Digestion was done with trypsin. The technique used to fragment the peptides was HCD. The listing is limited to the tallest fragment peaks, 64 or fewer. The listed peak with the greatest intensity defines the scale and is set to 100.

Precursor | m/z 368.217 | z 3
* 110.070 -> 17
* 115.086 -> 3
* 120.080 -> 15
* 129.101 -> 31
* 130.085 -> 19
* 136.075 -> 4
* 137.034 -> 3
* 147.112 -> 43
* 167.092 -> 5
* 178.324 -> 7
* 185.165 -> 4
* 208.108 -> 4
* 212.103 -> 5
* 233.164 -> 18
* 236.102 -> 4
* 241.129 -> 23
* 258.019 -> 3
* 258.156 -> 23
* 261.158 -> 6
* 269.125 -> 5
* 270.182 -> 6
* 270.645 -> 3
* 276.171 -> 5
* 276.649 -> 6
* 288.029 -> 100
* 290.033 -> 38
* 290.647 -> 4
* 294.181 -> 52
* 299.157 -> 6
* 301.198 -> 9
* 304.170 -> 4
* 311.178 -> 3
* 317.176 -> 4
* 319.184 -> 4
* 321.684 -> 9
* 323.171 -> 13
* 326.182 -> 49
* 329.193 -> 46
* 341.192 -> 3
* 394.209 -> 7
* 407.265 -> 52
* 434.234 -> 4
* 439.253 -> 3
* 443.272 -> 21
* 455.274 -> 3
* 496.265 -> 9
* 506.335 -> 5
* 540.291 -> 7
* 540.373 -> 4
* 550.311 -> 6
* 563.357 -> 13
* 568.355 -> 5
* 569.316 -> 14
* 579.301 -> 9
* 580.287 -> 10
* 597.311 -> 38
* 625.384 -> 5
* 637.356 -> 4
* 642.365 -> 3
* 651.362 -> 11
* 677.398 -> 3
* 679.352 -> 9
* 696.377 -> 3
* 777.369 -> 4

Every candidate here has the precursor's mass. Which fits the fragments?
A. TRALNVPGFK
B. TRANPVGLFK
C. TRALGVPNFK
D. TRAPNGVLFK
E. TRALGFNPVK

D, that is, TRAPNGVLFK. Matched b and y fragment ions: 4 for A, 9 for B, 4 for C, 13 for D and 3 for E.

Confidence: very strong, 99%
Labelled peaks:
Imm-F: 120.080
y1-H2O: 129.101
y1-NH3: 130.085
y1: 147.112
int(PN): 212.103
int(LF-CO): 233.164
b2-NH3: 241.129
b2: 258.156
int(LF): 261.158
int(PNG): 269.125
int(GVL): 270.182
b5++: 270.645
y2-H2O: 276.171
b6-NH3++: 290.647
y2: 294.181
b6++: 299.157
a3: 301.198
b3-H2O: 311.178
b3: 329.193
y3: 407.265
y4: 506.335
b5: 540.291
y5: 563.357
a6: 569.316
b6-H2O: 579.301
b6-NH3: 580.287
b6: 597.311
y6: 677.398
b7-NH3: 679.352
b7: 696.377